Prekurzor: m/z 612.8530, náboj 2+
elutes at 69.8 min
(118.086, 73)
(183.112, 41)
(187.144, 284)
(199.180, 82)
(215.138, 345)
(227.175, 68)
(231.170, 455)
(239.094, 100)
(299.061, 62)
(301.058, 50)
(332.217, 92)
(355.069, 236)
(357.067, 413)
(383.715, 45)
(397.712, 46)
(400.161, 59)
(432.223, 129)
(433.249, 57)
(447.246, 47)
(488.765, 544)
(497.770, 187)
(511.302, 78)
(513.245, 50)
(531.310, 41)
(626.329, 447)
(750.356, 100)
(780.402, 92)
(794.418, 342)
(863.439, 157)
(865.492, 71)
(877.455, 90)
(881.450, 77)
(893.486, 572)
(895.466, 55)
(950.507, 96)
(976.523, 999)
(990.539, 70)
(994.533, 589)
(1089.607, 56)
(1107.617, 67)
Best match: ILFHDPAVTLV (very strong)
Bonds covered: 7 of 10
Protein match: Pantetheinase (VNN1, O95497)
Order not shown by the fragments: F3-H4, P6-A7
Ions assigned:
- 118.086: y1
- 187.144: internal TL-CO
- 199.180: a2
- 215.138: internal TL
- 227.175: b2
- 231.170: y2
- 332.217: y3
- 397.712: b7^2+
- 400.161: internal FHD
- 447.246: b8^2+
- 488.765: b9-H2O^2+
- 497.770: b9^2+
- 511.302: b4
- 513.245: internal LFHD
- 626.329: b5
- 794.418: b7
- 865.492: a8
- 893.486: b8
- 976.523: b9-H2O
- 994.533: b9
- 1089.607: b10-H2O
- 1107.617: b10

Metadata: The sample is from Homo sapiens. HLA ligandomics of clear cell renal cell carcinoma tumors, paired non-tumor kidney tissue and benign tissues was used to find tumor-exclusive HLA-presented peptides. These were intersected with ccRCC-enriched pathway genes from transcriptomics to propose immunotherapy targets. Sample details: material: tumor tissue; clinical group: clear cell renal cell carcinoma; extract: HLA class I peptides (W6/32 immunoprecipitation). Undigested sample; no protease applied. The peptide ions were fragmented by HCD; the mass spectrometer was LTQ Orbitrap.